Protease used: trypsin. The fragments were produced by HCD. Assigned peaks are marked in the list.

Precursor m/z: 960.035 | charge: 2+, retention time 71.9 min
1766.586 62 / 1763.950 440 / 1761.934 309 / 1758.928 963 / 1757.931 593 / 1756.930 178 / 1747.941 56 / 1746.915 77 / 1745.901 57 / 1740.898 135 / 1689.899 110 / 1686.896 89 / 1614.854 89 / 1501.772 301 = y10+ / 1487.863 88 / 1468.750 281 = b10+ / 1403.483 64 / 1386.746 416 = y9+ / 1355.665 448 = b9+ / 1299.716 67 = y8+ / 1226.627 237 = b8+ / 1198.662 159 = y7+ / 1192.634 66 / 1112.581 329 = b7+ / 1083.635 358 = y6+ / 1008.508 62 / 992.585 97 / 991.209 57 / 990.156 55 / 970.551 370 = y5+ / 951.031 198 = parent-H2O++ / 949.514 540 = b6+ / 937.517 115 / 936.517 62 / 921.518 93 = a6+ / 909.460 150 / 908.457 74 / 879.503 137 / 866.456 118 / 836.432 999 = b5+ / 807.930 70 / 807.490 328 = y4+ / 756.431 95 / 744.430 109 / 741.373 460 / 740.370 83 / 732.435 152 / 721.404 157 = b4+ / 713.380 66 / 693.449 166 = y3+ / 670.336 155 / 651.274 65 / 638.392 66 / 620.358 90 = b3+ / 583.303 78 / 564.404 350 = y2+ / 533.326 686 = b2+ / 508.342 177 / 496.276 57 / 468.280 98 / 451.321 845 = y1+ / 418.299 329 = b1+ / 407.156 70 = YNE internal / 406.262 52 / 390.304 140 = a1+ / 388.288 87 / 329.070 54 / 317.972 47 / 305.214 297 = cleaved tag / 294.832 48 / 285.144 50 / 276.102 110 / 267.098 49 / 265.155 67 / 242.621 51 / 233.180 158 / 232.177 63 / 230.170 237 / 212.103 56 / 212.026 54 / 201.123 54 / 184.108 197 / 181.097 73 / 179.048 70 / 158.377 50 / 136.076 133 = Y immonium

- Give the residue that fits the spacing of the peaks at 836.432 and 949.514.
  The residue matching the gap of 113.082 is leucine or isoleucine (L/I), residue mass 113.084.

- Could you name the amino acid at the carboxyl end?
  K, that is, lysine.

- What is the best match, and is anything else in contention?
  [TMTpro]-LDSTDIYNELK[TMTpro]
Match probability: 0.99
Lower-ranked matches: none close

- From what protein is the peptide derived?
  Tripeptidyl-peptidase 2 (Tpp2, Q64514), residues 1049 to 1059.

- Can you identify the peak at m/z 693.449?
  The signal at m/z 693.449 is annotated y3+: the last 3 residues (ELK), charge 1+.

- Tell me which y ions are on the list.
  y1, y2, y3, y4, y5, y6, y7, y8, y9 and y10.